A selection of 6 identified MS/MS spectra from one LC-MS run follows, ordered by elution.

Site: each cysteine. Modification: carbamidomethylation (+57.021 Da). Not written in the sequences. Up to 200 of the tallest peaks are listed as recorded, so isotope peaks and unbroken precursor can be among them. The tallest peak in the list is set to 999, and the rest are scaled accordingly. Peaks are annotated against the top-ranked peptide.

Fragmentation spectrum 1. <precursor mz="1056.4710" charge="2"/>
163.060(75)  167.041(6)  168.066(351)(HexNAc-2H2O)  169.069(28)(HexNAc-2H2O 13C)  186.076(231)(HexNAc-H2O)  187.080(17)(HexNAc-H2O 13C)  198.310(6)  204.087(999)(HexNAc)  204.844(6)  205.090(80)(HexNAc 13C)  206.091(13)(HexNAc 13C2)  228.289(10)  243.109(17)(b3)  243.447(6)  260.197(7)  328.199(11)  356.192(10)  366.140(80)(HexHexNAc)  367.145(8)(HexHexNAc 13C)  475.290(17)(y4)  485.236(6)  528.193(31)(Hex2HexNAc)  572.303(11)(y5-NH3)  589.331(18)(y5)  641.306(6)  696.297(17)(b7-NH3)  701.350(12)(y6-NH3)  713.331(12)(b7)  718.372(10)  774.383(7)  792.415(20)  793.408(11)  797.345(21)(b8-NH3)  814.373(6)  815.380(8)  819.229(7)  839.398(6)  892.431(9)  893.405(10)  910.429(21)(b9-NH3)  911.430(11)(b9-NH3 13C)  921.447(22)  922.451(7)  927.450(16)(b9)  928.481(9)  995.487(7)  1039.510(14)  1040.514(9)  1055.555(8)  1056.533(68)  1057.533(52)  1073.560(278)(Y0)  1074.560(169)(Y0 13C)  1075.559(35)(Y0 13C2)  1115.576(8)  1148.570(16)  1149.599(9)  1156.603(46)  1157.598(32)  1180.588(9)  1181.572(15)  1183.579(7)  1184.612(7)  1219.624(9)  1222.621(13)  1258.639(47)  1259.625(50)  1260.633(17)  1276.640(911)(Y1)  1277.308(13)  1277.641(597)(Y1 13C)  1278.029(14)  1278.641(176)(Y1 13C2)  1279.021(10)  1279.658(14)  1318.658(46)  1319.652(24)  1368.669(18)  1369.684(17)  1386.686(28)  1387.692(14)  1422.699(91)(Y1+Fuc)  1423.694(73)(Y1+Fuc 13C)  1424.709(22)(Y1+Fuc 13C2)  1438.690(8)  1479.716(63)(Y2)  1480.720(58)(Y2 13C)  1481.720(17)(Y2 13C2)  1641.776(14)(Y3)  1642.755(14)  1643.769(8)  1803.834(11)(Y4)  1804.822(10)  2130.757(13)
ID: GANIEN(+1038.38)NTLK (very likely)
Error: +0.5 ppm
Order taken from the database: G1-N3, I4-E5, T8-L9

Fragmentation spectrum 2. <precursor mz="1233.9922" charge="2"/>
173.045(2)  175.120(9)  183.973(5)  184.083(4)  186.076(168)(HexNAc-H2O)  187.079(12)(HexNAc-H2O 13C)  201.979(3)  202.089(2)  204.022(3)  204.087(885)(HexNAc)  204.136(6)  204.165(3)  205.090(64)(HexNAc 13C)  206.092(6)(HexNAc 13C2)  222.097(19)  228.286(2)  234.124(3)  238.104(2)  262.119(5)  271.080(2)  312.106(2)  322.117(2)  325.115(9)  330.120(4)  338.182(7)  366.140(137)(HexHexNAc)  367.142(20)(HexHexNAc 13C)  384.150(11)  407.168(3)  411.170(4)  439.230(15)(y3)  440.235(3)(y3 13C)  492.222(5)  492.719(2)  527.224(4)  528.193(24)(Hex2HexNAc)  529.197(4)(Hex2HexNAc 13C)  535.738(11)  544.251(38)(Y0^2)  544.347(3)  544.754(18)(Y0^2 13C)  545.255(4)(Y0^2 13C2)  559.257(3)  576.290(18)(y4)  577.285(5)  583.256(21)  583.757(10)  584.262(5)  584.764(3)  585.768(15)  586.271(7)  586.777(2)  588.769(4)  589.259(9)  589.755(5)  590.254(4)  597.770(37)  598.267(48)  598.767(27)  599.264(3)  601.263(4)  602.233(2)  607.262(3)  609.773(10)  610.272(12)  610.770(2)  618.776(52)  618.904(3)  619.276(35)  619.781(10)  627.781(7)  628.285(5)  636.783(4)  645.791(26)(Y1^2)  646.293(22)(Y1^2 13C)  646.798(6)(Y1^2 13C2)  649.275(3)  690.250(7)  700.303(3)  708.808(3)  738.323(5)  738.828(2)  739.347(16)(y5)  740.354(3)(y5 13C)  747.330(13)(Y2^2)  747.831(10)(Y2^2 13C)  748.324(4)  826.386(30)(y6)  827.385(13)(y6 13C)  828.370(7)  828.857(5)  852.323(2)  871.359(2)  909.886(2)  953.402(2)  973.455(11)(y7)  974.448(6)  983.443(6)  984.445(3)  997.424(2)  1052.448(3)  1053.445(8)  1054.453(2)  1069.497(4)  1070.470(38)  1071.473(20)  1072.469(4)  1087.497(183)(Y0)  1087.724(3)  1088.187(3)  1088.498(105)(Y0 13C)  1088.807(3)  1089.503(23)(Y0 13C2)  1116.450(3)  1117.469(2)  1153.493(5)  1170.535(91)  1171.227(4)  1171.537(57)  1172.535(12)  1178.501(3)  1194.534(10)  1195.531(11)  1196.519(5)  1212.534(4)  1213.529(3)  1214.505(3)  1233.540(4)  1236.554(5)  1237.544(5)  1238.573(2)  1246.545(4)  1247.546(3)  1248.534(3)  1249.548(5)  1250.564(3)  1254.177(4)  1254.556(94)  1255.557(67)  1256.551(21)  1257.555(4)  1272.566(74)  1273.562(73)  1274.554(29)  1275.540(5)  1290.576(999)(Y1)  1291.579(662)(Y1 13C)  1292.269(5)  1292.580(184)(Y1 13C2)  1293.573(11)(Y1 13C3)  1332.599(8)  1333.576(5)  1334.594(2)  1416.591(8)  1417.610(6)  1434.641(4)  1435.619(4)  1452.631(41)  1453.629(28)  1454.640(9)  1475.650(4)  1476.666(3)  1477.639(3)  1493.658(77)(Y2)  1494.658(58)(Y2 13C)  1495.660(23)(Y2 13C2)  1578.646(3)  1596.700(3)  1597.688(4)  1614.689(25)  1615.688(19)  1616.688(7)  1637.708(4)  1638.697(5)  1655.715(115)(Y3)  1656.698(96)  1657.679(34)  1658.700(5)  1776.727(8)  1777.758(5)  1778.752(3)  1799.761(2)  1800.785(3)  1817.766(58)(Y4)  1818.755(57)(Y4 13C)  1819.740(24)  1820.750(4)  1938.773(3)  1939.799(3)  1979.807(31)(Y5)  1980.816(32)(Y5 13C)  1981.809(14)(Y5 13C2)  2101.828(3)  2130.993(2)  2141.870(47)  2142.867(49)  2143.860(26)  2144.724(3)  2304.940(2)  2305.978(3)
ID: N(+1378.48)FSYHTYR picked at isotope +1 (very likely)
Order taken from the database: T6-R8

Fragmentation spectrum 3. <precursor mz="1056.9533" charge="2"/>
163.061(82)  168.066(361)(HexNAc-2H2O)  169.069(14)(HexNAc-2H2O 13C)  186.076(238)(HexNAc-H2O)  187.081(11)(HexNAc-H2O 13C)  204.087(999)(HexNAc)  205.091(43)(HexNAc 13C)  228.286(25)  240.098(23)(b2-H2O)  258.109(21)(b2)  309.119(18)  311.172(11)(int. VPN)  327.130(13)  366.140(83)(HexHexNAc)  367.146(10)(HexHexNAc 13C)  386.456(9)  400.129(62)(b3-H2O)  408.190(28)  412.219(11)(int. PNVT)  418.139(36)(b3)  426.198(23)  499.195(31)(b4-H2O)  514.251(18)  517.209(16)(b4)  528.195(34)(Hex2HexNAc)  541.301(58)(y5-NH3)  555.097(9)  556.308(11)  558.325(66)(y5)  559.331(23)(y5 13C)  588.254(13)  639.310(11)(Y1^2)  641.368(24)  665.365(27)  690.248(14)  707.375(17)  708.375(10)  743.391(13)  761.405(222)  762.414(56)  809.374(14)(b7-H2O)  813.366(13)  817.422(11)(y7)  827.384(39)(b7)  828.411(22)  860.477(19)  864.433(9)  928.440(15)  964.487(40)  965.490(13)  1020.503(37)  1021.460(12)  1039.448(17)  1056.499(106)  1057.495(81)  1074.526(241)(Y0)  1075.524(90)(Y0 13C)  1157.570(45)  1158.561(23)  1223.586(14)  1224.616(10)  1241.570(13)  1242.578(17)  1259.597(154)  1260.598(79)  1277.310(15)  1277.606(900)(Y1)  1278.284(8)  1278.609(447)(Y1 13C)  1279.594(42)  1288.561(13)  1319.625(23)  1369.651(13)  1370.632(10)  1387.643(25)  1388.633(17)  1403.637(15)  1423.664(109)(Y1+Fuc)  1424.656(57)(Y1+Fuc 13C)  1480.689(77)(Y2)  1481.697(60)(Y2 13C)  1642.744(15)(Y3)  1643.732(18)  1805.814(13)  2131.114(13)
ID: EQCVPN(+1038.38)VTK (very likely)
Error: -0.3 ppm
Order taken from the database: E1-Q2, P5-V7, T8-K9

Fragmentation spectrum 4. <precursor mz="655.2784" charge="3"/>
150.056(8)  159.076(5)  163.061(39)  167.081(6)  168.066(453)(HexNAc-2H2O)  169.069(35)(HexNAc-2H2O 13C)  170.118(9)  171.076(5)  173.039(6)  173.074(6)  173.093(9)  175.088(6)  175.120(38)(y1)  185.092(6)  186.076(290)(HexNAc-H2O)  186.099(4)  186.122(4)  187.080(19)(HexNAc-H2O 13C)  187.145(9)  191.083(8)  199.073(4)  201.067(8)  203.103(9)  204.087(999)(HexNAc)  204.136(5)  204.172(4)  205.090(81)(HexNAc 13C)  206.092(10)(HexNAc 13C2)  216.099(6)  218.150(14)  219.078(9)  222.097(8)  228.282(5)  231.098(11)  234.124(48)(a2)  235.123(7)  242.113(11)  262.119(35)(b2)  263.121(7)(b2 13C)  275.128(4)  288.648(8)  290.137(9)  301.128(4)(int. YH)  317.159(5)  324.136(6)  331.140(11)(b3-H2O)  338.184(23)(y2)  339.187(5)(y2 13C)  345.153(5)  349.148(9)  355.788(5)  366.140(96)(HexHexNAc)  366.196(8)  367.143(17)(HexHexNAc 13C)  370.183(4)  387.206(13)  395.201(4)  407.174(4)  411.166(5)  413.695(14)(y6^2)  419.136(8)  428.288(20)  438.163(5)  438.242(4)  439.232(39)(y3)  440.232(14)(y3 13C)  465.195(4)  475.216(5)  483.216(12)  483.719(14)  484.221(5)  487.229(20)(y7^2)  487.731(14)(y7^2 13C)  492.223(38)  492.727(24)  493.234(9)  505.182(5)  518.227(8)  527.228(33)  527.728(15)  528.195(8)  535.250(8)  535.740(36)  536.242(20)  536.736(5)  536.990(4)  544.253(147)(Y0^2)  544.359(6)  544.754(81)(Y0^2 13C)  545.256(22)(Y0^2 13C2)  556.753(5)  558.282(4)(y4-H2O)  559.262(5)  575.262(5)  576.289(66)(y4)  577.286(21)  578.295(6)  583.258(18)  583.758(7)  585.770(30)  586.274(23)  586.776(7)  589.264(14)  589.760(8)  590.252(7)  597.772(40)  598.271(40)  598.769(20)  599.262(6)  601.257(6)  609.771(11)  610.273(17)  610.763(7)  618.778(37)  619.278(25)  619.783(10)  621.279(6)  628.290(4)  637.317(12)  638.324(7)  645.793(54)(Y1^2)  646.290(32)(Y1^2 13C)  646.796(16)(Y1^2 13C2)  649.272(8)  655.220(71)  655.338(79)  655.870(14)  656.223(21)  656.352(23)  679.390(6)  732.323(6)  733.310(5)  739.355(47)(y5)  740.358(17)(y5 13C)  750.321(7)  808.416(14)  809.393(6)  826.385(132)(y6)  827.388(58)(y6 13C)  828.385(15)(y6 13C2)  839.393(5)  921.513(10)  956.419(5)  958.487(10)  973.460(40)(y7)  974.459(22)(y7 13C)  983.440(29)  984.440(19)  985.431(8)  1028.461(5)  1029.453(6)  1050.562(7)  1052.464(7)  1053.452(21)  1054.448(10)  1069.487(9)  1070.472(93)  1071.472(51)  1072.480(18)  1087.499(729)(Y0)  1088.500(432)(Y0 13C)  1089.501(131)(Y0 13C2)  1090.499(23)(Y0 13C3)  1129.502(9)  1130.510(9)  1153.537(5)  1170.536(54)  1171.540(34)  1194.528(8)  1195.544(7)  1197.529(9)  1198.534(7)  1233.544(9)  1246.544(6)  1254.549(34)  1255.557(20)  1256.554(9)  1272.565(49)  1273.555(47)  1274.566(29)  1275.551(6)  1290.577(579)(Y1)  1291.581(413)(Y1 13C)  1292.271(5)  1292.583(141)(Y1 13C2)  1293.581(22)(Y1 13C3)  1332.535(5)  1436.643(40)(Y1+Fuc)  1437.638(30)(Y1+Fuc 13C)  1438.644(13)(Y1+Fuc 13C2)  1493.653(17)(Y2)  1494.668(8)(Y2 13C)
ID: N(+876.32)FSYHTYR (very likely)
Error: +1.4 ppm
Order taken from the database: none

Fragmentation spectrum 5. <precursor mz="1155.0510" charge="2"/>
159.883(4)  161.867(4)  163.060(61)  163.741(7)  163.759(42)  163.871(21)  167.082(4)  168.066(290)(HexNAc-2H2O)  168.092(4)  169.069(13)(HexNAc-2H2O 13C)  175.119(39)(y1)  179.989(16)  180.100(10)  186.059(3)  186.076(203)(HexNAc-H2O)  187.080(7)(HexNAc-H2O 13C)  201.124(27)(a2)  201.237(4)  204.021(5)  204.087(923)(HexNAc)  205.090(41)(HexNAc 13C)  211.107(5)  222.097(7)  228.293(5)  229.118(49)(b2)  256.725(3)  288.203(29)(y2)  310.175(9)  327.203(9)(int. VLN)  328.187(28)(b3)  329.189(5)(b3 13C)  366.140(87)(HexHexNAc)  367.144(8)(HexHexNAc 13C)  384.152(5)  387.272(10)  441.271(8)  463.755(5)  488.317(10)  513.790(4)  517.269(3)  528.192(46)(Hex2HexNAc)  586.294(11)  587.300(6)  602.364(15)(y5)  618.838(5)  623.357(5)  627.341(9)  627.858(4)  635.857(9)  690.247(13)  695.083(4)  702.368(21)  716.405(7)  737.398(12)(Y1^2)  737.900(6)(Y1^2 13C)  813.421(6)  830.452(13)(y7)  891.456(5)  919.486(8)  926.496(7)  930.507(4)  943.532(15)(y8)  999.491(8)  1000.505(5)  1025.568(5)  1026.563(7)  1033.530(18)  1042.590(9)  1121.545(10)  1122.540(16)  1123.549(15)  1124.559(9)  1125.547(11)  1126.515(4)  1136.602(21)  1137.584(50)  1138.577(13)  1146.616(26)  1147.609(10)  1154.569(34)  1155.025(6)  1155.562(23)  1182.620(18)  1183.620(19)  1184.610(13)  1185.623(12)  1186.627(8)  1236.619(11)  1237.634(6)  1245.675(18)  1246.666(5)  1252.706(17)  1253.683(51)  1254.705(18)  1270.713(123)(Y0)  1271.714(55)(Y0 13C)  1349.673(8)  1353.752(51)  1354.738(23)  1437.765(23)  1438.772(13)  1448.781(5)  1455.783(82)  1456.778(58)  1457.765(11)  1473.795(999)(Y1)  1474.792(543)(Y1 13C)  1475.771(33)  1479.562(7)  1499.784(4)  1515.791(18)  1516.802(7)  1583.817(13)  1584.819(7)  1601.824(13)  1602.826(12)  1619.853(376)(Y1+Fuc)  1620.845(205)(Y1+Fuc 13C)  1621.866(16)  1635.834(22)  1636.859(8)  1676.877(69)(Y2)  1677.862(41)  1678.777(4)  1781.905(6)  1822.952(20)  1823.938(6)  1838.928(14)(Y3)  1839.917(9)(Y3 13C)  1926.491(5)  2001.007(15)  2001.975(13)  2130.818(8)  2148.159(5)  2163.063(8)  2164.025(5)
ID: EVVLNN(+1038.38)NTVIR (very likely)
Error: +3.6 ppm
Order taken from the database: E1-V2, N7-V9

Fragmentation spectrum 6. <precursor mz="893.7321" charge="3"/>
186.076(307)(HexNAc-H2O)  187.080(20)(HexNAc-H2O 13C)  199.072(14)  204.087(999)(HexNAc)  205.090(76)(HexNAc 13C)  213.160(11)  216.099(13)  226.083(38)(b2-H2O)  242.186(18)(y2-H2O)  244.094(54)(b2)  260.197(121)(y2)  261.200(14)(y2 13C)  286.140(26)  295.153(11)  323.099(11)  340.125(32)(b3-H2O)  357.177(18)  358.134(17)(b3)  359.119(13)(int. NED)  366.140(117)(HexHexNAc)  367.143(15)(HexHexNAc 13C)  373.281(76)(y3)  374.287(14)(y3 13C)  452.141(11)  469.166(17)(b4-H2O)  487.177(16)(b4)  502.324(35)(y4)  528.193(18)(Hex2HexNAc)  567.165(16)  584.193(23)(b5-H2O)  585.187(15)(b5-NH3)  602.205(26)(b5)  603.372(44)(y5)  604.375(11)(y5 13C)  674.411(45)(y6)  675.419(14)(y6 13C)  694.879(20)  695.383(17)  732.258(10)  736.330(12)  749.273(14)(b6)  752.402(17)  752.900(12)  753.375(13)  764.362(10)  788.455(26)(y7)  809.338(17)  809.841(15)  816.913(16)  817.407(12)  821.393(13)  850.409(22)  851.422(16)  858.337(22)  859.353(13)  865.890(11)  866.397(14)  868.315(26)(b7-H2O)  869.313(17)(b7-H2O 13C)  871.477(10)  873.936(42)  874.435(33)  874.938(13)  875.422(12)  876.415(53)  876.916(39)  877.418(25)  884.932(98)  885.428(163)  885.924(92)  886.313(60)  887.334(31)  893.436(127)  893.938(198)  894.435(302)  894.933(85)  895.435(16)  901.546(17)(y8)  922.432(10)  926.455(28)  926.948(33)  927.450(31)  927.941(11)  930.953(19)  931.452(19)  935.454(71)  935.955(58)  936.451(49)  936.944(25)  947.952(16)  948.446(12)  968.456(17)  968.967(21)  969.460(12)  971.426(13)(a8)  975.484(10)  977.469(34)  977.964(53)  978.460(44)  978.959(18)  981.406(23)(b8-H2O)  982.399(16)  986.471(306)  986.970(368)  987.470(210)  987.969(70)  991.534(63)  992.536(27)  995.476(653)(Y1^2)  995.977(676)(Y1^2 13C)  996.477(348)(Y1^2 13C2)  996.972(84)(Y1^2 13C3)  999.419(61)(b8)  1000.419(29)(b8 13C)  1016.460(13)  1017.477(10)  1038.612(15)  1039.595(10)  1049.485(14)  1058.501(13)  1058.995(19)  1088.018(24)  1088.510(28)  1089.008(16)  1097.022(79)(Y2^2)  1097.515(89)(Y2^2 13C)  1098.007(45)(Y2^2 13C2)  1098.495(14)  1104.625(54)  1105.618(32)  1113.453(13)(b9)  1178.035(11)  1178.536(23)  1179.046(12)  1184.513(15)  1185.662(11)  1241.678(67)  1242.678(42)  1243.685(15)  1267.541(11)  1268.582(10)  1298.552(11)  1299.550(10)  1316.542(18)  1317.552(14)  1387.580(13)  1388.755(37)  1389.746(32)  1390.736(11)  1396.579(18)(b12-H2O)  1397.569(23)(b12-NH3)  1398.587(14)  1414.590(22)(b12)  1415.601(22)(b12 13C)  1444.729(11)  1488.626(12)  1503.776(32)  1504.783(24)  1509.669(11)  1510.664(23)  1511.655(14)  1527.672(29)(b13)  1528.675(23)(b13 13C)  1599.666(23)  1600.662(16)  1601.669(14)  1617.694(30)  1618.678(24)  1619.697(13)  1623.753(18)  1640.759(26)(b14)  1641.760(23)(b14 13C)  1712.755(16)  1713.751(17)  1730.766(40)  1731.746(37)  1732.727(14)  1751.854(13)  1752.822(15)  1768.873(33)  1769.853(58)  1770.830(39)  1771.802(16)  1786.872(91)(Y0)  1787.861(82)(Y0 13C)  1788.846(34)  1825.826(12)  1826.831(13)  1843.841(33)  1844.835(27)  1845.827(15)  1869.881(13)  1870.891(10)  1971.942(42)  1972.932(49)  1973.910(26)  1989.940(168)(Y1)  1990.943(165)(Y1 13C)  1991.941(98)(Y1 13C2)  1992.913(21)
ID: ENNEDFHLN(+892.32)ATELLK (very likely)
Error: +1.5 ppm
Order taken from the database: E1-N2

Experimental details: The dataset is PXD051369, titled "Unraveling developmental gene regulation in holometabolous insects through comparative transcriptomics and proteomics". The sample originates from Bombyx mori. Sample details: material: whole animal; time: egg, freshly laid (white); stage: egg. Protease for the digest: trypsin. Mass spectrometer Orbitrap Exploris 480, fragmentation HCD.